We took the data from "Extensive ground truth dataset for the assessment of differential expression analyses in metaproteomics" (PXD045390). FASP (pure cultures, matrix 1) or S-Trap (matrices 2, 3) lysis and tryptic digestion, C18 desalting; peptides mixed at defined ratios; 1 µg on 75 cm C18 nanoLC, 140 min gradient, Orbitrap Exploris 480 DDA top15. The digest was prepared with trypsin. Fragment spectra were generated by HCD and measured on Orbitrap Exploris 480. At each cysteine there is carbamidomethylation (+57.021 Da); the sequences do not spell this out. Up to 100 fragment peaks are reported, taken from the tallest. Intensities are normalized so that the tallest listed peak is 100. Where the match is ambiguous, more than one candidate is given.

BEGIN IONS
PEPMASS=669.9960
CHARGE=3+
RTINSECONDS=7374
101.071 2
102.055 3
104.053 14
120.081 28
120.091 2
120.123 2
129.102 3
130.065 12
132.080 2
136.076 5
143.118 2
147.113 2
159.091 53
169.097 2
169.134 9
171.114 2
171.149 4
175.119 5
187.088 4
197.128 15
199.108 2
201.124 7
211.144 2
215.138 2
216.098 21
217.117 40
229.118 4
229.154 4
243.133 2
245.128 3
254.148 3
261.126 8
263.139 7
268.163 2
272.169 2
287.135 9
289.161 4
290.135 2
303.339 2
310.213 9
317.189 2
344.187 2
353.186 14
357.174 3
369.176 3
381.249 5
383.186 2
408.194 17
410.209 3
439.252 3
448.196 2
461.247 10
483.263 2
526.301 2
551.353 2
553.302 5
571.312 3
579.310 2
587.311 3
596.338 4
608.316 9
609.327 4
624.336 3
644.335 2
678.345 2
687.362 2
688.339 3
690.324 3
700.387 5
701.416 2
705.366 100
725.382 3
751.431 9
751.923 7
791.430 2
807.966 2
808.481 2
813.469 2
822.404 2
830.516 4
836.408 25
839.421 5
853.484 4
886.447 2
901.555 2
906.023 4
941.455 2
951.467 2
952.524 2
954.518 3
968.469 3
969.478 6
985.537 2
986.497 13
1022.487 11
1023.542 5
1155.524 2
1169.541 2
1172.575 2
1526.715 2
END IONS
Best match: TNAPVLENFWMPFTANR, secure, 99%
Modifications: none | Theoretical neutral mass: 2006.9673 Da | Mass error: -0.5 ppm | Share of listed intensity explained: 63% | Cleavages seen: 13 of 16 | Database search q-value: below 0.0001 | Observed mass: 2006.966 Da | Order not fixed by the main ion series: T1-N2, P4-V5, T14-A15
Matched peaks: 175.119 -> y1; 289.161 -> y2; 461.247 -> y4; 608.316 -> y5; 705.366 -> y6; 353.186 -> y6++; 836.408 -> y7; 1022.487 -> y8; 1169.541 -> y9; 216.098 -> b2; 287.135 -> b3; 483.263 -> b5; 596.338 -> b6; 725.382 -> b7; 839.421 -> b8; 986.497 -> b9; 1172.575 -> b10; 687.362 -> y6-H2O; 688.339 -> y6-NH3; 344.187 -> y6-H2O++; 579.310 -> b6-NH3; 822.404 -> b8-NH3; 968.469 -> b9-H2O; 969.478 -> b9-NH3; 169.097 -> AP internal; 169.134 -> PV-CO internal; 197.128 -> PV internal; 215.138 -> LE-CO internal; 243.133 -> LE internal; 245.128 -> PF internal; 310.213 -> PVL internal; 357.174 -> LEN internal; 381.249 -> APVL internal; 439.252 -> PVLE internal; 448.196 -> NFW internal; 102.055 -> imm(E); 104.053 -> imm(M); 120.081 -> imm(F); 159.091 -> imm(W)